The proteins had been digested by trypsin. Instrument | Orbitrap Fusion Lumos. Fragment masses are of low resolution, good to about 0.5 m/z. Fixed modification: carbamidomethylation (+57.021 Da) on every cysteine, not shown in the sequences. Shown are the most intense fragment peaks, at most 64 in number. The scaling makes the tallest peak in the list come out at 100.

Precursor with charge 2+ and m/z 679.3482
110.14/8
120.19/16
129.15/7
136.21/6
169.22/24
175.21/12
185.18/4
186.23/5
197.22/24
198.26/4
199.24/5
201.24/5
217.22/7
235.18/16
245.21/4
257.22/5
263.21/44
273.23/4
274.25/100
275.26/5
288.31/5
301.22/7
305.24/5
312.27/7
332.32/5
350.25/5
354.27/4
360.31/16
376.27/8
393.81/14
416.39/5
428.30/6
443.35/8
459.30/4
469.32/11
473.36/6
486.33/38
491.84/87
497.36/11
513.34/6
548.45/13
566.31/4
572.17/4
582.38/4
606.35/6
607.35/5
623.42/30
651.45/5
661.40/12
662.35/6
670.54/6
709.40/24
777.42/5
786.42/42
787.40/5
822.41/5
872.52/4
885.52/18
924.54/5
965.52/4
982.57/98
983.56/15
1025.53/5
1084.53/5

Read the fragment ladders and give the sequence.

The precursor sits at m/z 679.3482 with charge 2+, so the neutral mass is 1356.682 Da.

y series read C-terminus first; origin at water plus a proton (19.018):
y1 175.21: +156.19 = R
y2 274.25: +99.04 = V
y4 486.33: +212.08 = a gap, perhaps D + P, or L/I + V
y5 623.42: +137.09 = H
y6 786.42: +163.00 = Y
y7 885.52: +99.10 = V
y8 982.57: +97.05 = P
From the last y ion to the intact peptide (MH+): 375.12 = a gap that this step does not resolve

In the b series, reading runs from the N-terminus and begins at a proton (1.007):
b2 263.21: +262.20 = a gap, perhaps D + F, or D + M(+15.99), or M + M, or V + Y
b3 376.27: +113.06 = L/I
b4 473.36: +97.09 = P
b 872.52: +399.16 = a gap that this step does not resolve
b 1084.53: +212.01 = a gap, perhaps D + P, or L/I + V
Spacing between the final b ion and MH+ minus water: 255.15 = a gap, perhaps R + V

That gives [gap 262.20]LPVYH[gap 212.01]VR; these steps do not settle the rest. Leu and Ile weigh the same, so both are written L.

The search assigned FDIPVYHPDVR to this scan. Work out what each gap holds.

- FD: calculated 262.095, observed 262.20
- PD: calculated 212.080, observed 212.01
Whole peptide: calculated 1356.683 Da, measured 1356.682.

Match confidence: 0.99
Marked peaks: y2 (274.25), y8 (982.57), y8++ (491.84), b2 (263.21), y6 (786.42), y4 (486.33), y5 (623.42), y7 (885.52), a2 (235.18), y8 isotope (983.56), y6++ (393.81), y9++ (548.45), y1 (175.21), y4-NH3 (469.32), y7++ (443.35), b3 (376.27), immonium H (110.14), y5++ (312.27), b4 (473.36), immonium Y (136.21), parent-H2O++ (670.54), b9 (1084.53), y6 isotope (787.40), y2-NH3 (257.22), y8-NH3 (965.52), b2-H2O (245.21), b7 (872.52)